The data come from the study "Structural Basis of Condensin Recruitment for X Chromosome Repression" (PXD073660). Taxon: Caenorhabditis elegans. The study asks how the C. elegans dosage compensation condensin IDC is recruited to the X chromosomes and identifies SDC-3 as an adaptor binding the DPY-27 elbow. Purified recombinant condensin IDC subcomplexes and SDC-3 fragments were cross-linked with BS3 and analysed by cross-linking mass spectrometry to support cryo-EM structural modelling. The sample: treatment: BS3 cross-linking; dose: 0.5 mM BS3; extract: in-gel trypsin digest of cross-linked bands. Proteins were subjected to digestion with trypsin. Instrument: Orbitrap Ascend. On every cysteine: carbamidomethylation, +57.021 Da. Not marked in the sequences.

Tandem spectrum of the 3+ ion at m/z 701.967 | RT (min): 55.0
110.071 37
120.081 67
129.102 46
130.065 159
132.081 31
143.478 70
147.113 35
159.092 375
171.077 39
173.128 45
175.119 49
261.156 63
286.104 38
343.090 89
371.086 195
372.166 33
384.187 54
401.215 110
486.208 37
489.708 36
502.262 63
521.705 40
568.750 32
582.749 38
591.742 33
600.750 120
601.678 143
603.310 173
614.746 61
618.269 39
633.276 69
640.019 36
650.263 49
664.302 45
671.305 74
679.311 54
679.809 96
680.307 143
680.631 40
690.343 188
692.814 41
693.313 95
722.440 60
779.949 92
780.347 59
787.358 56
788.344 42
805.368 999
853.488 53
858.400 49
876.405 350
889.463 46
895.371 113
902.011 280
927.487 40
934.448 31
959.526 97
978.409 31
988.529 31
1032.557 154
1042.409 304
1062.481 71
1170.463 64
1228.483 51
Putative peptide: SFHNFFDM[+15.9949]WAN[+0.9840]STTPER
Assignment confidence: 99%
Molecular formula: C94H126N24O30S | Monoisotopic mass: 2102.8792 Da | Explained intensity: 56% | Bond coverage: 13 of 16 | Protein: Condensin complex subunit capg-1 (capg-1, G5EFJ4) | Residues: 893-909 | Species: Caenorhabditis elegans
Peak labels: 805.368 (y7), 159.092 (imm W), 876.405 (y8), 1042.409 (b8), 690.343 (y6), 603.310 (y5), 895.371 (b7), 401.215 (y3), 1062.481 (y9), 633.276 (b5), 120.081 (imm F), 502.262 (y4), 614.746 (b9(2+)), 780.347 (b6), 787.358 (y7-18), 384.187 (y3-17), 1228.483 (b9), 175.119 (y1), 858.400 (y8-18), 650.263 (b10(2+)), 788.344 (y7-17), 680.631 (precursor-64(3+)), 521.705 (b8(2+)), 110.071 (imm H), 486.208 (b4), 372.166 (b3), 978.409 (b8-64)